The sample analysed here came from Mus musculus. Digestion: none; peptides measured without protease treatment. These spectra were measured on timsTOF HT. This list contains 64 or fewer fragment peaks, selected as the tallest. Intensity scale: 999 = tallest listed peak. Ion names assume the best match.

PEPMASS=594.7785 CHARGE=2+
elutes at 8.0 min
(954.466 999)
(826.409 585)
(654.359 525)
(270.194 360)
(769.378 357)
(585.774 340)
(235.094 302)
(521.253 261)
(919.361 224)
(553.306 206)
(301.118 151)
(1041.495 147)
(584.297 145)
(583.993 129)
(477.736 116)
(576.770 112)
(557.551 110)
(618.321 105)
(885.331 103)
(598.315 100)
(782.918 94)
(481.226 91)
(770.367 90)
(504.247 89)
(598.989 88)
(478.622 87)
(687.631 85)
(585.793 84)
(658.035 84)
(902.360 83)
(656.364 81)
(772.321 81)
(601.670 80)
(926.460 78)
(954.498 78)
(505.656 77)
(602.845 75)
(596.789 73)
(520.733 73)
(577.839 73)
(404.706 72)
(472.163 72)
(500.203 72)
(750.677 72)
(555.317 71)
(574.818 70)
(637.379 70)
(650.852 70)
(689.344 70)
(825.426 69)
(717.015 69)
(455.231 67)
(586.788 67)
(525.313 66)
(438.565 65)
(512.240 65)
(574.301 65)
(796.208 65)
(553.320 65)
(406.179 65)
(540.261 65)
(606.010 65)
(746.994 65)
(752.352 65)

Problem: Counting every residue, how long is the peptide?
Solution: The peptide is 11 residues long.

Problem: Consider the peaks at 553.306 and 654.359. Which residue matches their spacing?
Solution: The interval measures 101.053 and matches threonine (T), residue mass 101.048.

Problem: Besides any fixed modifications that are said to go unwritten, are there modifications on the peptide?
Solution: No, there is none to report.

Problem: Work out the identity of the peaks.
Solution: y2 235.09, y9 919.36, b2 270.19, b5 553.31, b6 654.36, b7 769.38, b8 826.41, b9 954.47, b9++ 477.74, b10 1041.50, b10++ 521.25, b7-NH3 752.35, b8-H2O++ 404.71, b10-H2O++ 512.24, a5 525.31, precursor-H2O++ 585.77, DGQ internal 301.12, PGETD internal 500.20

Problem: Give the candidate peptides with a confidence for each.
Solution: RLPGETDGQSE, probability 0.99

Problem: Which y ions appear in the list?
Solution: y2 and y9.

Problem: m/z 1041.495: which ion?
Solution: At m/z 1041.495: b10, corresponding to the first 10 residues (RLPGETDGQS), charge 1+.

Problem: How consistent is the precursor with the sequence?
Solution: m/z calculated: 594.7782. Resulting error: +0.5 ppm.

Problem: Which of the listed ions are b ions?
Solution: b2, b5, b6, b7, b8, b9 and b10.